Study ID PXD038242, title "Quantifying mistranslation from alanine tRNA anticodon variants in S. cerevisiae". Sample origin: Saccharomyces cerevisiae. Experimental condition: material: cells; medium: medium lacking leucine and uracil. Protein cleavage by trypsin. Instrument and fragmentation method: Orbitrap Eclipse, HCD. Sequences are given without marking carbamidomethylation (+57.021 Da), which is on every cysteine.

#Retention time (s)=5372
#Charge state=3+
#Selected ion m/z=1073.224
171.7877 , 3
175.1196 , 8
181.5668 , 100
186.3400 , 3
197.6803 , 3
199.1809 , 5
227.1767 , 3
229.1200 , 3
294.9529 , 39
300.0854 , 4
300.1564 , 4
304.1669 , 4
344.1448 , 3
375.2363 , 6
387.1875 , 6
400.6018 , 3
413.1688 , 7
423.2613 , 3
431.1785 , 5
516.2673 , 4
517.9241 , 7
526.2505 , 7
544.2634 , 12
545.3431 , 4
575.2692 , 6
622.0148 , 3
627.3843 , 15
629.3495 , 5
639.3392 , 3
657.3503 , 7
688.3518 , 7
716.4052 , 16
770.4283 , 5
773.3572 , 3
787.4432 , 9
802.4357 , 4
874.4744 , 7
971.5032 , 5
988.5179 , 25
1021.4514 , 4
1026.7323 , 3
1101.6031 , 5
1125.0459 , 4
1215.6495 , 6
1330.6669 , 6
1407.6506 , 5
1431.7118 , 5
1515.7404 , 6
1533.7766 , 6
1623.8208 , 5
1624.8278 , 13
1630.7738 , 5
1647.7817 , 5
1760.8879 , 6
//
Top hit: IIDDSIISTSK[+42.0106]EILDTTDNINSAGNK[+42.0106]SIR
Probability: 90%
Theoretical neutral mass: 3216.6361 Da
Matched intensity: 42%
Cleavages seen: 17 of 28
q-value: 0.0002
From protein: Vacuole transporter chaperone complex subunit 5 (VTC5, P38966)
Position in protein: 295-323
Species: Saccharomyces cerevisiae
Neutral mass: 3216.650 Da
Order not fixed by the main ion series: D3-S5, S8-K11, E12-I13, D15-T16, D18-N19, G24-N25, S27-I28
Peak labels: 175.1196 y1+, 375.2363 y3+, 545.3431 y4+, 716.4052 y6+, 787.4432 y7+, 874.4744 y8+, 988.5179 y9+, 1101.6031 y10+, 1330.6669 y12+, 1431.7118 y13+, 1647.7817 y15+, 1760.8879 y16+, 227.1767 b2+, 544.2634 b5+, 657.3503 b6+, 770.4283 b7+, 1215.6495 b11+, 971.5032 y9-NH3+, 1515.7404 y14-NH3+, 1630.7738 y15-NH3+, 526.2505 b5-H2O+, 639.3392 b6-H2O+, 199.1809 a2+, 516.2673 a5+, 629.3495 a6+, 344.1448 int. IDD, 387.1875 int. SK[+42.0106]E, 431.1785 int. IDDS